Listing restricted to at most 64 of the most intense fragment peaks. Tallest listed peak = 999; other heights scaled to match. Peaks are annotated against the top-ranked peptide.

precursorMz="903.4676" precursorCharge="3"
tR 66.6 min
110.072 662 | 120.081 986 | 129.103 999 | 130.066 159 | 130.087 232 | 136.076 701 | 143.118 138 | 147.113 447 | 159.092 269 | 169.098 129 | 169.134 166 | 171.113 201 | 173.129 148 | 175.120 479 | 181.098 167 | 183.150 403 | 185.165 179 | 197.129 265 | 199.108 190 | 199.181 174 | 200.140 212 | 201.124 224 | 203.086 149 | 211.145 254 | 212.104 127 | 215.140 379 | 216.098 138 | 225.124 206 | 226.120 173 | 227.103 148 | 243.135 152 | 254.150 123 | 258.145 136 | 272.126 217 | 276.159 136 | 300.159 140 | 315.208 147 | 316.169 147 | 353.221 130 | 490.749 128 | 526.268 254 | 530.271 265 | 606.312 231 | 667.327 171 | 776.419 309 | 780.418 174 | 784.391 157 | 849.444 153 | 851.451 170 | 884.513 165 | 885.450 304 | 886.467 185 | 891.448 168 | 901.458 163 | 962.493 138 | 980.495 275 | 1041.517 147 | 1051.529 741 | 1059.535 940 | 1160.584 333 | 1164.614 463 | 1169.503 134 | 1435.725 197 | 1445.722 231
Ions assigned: 147.113 [y(1)+ +K], 276.159 [y(2)+ +E], 606.312 [y(5)+ +SKD], 776.419 [y(7)+ +GI], 891.448 [y(8)+ +D], 962.493 [y(9)+ +A], 1059.535 [y(10)+ +P], 530.271 [y(10)++], 1160.584 [y(11)+ +T], 1445.722 [y(14)+ +GDI], 203.086 [b(2)+ +MA], 316.169 [b(3)+ +I], 667.327 [b(6)+ +VHD], 780.418 [b(7)+ +I], 851.451 [b(8)+ +A], 980.495 [b(9)+ +E], 490.749 [b(9)++], 1051.529 [b(10)+ +A], 526.268 [b(10)++], 1164.614 [b(11)+ +I], 1435.725 [b(14)+ +VGD], 129.103 [y(1)-H2O+], 130.087 [y(1)-NH3+], 258.145 [y(2)-H2O+], 1041.517 [y(10)-H2O+], 143.118 [internal-GI-CO], 169.098 [internal-PA], 171.113 [internal-GI], 173.129 [internal-IS-CO], 181.098 [internal-TP-H2O], 197.129 [internal-IT-H2O], 199.108 [internal-TP], 201.124 [internal-IS], 215.140 [internal-IT], 272.126 [internal-AEA], 300.159 [internal-DIA], 110.072 [imm(H)]
Shortlist:
#1 MAIVHDIAEAIVGDITPADGISKDEK, 0.99
PTMs: none | Molecular formula: C117H194N30O41S | Calculated monoisotopic mass: 2707.3738 Da | Precursor error: +2.6 ppm | Intensity explained: 61%

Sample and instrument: Proteins were subjected to digestion with trypsin. For these spectra the fragmentation method was HCD.